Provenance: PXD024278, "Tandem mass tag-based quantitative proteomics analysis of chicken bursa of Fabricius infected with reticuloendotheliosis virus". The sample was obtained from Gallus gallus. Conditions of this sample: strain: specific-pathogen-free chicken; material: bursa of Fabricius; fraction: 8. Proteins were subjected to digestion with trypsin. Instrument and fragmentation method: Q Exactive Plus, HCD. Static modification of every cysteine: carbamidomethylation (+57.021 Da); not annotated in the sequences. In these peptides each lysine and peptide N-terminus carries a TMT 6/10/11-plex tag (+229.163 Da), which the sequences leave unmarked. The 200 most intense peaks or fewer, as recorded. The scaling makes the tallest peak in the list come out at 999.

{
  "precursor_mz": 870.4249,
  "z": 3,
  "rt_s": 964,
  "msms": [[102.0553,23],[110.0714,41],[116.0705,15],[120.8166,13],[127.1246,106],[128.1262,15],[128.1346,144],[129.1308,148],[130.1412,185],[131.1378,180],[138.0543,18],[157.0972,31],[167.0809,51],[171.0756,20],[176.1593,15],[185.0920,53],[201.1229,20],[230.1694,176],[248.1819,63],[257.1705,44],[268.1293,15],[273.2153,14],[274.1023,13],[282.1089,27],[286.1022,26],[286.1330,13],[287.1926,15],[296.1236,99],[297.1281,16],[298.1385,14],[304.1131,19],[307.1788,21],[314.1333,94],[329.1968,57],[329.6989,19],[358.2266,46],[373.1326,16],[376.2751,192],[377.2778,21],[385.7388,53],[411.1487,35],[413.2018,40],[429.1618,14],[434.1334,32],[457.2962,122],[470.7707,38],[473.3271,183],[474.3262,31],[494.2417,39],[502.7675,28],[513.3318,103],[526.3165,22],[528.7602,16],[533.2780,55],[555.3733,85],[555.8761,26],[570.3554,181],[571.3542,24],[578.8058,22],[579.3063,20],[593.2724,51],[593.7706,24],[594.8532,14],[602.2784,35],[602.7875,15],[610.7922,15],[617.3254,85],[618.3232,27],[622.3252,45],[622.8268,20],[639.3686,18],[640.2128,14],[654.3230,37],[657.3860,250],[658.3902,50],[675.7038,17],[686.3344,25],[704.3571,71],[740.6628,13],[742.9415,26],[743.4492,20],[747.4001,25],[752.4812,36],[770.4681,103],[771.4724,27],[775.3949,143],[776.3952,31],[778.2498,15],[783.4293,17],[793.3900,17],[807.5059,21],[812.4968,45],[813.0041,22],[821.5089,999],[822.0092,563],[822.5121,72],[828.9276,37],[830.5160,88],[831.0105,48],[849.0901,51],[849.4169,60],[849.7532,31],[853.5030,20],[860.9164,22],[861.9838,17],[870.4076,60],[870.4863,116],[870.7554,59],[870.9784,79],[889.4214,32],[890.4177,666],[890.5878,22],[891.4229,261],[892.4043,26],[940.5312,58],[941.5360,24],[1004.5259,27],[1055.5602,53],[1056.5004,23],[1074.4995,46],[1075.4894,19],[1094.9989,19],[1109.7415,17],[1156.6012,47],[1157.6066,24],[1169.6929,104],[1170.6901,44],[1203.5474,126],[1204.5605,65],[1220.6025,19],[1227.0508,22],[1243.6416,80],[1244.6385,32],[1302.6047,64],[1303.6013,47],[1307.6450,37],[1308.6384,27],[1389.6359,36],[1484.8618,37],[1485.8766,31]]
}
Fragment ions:
m/z 376.2751: y1
m/z 513.3318: y2
m/z 257.1705: y2²⁺
m/z 570.3554: y3
m/z 657.3860: y4
m/z 329.1968: y4²⁺
m/z 770.4681: y5
m/z 385.7388: y5²⁺
m/z 1004.5259: y7
m/z 502.7675: y7²⁺
m/z 1220.6025: y9
m/z 1307.6450: y10
m/z 654.3230: y10²⁺
m/z 287.1926: b1
m/z 358.2266: b2
m/z 457.2962: b3
m/z 617.3254: b4
m/z 704.3571: b5
m/z 775.3949: b6
m/z 890.4177: b7
m/z 1074.4995: b9
m/z 1203.5474: b10
m/z 1302.6047: b11
m/z 1389.6359: b12
m/z 639.3686: y4-H2O
m/z 853.5030: y6-CH4SO
m/z 940.5312: y7-CH4SO
m/z 470.7707: y7-CH4SO²⁺
m/z 1055.5602: y8-CH4SO
m/z 1243.6416: y10-CH4SO
m/z 622.3252: y10-CH4SO²⁺
m/z 1056.5004: b9-H2O
m/z 747.4001: a6
m/z 849.0901: precursor-CH4SO³⁺
m/z 157.0972: int. PS-CO
m/z 167.0809: int. PS-H2O
m/z 185.0920: int. PS
m/z 201.1229: int. LS
m/z 274.1023: int. SAD
m/z 286.1022: int. STD-H2O
m/z 296.1236: int. PSE-H2O
m/z 304.1131: int. STD
m/z 314.1333: int. PSE
m/z 413.2018: int. PSEV
m/z 429.1618: int. DPSE
m/z 434.1334: int. CSAD
m/z 102.0553: E immonium
m/z 110.0714: H immonium
m/z 230.1694: intact tag
m/z 127.1246: reporter
m/z 128.1262: reporter
m/z 128.1346: reporter
m/z 129.1308: reporter
m/z 130.1412: reporter
m/z 131.1378: reporter
m/z 297.1281: int. PSE-H2O iso1
m/z 329.6989: y4²⁺ iso1
m/z 377.2778: y1 iso1
m/z 571.3542: y3 iso1
m/z 618.3232: b4 iso1
m/z 622.8268: y10-CH4SO²⁺ iso1
m/z 658.3902: y4 iso1
m/z 771.4724: y5 iso1
m/z 776.3952: b6 iso1
m/z 849.4169: precursor-CH4SO³⁺ iso1
m/z 849.7532: precursor-CH4SO³⁺ iso2
m/z 891.4229: b7 iso1
m/z 941.5360: y7-CH4SO iso1
m/z 1204.5605: b10 iso1
m/z 1244.6385: y10-CH4SO iso1
m/z 1303.6013: b11 iso1
m/z 1308.6384: y10 iso1
Assignment: GAVCSADPSEVSTDSM(+15.99)LSGHK
Certainty: 0.99
Chemical formula: C101[13C]8H179N27[15N]2O40S2; Calculated mass: 2608.2515 Da; Precursor mass error: +0.5 ppm; Intensity explained: 58%; Bonds covered: 17 of 20; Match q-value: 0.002; From protein: peptidylprolyl isomerase (FKBP15, A0A8V1AII9); Location: 991-1011; Organism: Gallus gallus; Observed mass: 2608.253 Da; Order not fixed by the main ion series: P8-S9, T13-D14, S15-M16